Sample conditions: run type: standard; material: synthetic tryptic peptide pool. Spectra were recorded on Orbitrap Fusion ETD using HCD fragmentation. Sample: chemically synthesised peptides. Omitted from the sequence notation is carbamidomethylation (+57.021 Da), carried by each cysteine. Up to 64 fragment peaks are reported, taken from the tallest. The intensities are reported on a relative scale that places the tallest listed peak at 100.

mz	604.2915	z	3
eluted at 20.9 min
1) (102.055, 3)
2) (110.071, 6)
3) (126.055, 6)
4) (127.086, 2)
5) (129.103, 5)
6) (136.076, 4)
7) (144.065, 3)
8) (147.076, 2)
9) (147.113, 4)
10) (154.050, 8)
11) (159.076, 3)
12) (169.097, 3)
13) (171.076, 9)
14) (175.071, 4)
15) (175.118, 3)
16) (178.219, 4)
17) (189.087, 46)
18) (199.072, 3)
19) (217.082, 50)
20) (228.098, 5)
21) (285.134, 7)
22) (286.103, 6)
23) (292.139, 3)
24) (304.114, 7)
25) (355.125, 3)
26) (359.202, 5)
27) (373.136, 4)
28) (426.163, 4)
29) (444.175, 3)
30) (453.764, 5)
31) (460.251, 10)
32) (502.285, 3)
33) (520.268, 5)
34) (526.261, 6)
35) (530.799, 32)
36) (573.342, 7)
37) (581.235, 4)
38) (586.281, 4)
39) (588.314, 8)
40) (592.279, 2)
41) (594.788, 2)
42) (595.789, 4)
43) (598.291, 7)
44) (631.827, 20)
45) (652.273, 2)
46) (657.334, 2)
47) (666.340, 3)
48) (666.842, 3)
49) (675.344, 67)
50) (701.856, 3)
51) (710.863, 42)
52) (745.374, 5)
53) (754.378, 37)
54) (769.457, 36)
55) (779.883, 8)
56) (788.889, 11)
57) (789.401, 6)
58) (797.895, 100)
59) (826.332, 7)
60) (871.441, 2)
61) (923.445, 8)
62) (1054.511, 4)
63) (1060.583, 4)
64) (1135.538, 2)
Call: SESSASSDGPHPVITPSR, probability 99%
PTMs: none | Molecular formula: C74H119N23O30 | Calculated monoisotopic mass: 1809.8493 Da | Error: +1.8 ppm | Share of listed intensity explained: 81% | Neutral mass: 1809.853 Da | Peptide ends: one end was not made by the enzyme
Peak assignments:
- y16++, 797.895
- y13++, 675.344
- b2, 217.082
- a2, 189.087
- y14++, 710.863
- y15++, 754.378
- y7, 769.457
- y10++, 530.799
- y12++, 631.827
- y16-H2O++, 788.889
- y4, 460.251
- y11++, 588.314
- b3, 304.114
- parent-H2O+++, 598.291
- b3-H2O, 286.103
- Imm-H, 110.071
- y16-H2O++ iso1, 789.401
- y3, 359.202
- y8++, 453.764
- y15-H2O++, 745.374
- y10, 1060.583
- b4-H2O, 373.136
- internal SS, 175.071
- y13-H2O++ iso1, 666.842
- b5-H2O, 444.175
- y13-H2O++, 666.340
- internal GPH, 292.139
- y14-H2O++, 701.856
- y1, 175.118
- Imm-E, 102.055
- y9++, 502.285
- b2-H2O, 199.072
- internal SA, 159.076
- internal SS-CO, 147.076